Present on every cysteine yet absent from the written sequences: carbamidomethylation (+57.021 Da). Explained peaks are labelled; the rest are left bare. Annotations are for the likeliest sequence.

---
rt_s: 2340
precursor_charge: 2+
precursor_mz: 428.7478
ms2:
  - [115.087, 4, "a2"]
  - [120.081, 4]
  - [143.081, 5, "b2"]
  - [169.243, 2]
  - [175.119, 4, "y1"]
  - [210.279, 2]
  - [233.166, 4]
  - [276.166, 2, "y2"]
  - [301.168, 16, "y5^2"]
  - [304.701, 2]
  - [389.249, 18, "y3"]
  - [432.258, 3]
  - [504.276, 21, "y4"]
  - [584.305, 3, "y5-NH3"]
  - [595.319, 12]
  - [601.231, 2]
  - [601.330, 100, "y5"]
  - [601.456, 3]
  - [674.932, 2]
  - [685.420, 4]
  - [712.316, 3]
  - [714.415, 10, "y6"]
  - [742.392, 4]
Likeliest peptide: AALPDLTR
Match confidence: near certain
Modified residues: none
Explained intensity: 79%
Backbone bonds with an ion: 6 of 7
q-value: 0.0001
Protein: DnaJ homolog subfamily C member 3 (Dnajc3, Q9R0T3)
Neutral mass: 855.481 Da

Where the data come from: The sample was taken from Rattus norvegicus. Proteins were subjected to digestion with trypsin. Spectra were recorded on Orbitrap Exploris 480 using HCD fragmentation.